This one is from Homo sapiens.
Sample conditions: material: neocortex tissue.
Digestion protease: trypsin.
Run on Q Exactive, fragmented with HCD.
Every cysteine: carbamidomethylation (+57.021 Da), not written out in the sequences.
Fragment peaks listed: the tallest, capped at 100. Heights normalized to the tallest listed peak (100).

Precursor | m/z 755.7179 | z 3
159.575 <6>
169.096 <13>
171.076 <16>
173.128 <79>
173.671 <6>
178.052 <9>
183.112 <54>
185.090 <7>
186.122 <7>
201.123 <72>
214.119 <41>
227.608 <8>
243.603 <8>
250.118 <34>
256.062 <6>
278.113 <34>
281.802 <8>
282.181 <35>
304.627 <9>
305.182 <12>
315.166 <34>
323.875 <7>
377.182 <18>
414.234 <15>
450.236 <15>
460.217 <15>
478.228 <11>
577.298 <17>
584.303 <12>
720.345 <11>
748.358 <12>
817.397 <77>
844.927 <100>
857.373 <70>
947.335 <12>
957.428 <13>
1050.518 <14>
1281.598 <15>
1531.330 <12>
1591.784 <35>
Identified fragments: 173.13 (a2+), 183.11 (b2-H2O+), 186.12 (int(VN-CO)), 201.12 (b2+), 214.12 (int(VN)), 250.12 (int(NY-CO)), 278.11 (int(NY)), 282.18 (b3-H2O+), 315.17 (int(TVN)), 377.18 (int(VNY)), 414.23 (b4+), 478.23 (int(TVNY)), 577.30 (b5+), 748.36 (y7+), 844.93 (y16++), 1050.52 (y10+), 1591.78 (y15+)
Rank 1: VTVNYPPTITESKSNEATTGR - 0.90
Bonds covered: 6 of 20
Source protein: Limbic system-associated membrane protein (LSAMP, Q13449)
Taxon: Homo sapiens
Measured neutral mass: 2264.132 Da
Residues the ladder does not order: V1-T2, V3-N4, P7-E11, S12-S14, N15-R21